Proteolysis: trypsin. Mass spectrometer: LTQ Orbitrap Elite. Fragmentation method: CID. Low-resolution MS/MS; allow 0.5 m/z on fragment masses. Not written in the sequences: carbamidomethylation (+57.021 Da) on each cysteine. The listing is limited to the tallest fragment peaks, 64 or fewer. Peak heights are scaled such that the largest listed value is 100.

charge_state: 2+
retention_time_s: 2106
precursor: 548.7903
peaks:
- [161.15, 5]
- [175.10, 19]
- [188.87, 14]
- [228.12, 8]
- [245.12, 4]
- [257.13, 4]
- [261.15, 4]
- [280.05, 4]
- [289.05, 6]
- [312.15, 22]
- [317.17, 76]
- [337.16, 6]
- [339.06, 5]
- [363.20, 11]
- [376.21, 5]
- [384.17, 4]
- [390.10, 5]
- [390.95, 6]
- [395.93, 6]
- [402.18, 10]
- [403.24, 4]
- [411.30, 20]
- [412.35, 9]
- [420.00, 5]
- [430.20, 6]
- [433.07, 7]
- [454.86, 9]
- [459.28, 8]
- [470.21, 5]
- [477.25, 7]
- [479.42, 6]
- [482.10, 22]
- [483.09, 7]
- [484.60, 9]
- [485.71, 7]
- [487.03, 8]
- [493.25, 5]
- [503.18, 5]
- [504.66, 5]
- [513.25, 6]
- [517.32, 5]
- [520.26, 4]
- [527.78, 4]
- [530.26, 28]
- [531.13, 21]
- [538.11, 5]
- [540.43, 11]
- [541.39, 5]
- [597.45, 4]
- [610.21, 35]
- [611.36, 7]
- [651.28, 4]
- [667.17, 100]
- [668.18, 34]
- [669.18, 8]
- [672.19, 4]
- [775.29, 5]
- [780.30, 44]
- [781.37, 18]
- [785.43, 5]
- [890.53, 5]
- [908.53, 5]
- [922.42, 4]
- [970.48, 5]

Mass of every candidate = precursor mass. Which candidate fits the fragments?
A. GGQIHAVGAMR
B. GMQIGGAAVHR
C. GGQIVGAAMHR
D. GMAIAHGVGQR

B fits best.

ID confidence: 99%
Fragment ions:
175.10 y1
188.87 b2
289.05 a3
312.15 y2
317.17 b3
402.18 a4
411.30 y3
430.20 b4
454.86 y9 2+
470.21 b5-NH3
482.10 y4
483.09 y4 13C
487.03 b5
610.21 y6
611.36 y6 13C
667.17 y7
668.18 y7 13C
780.30 y8
781.37 y8 13C
785.43 b9
908.53 y9
922.42 b10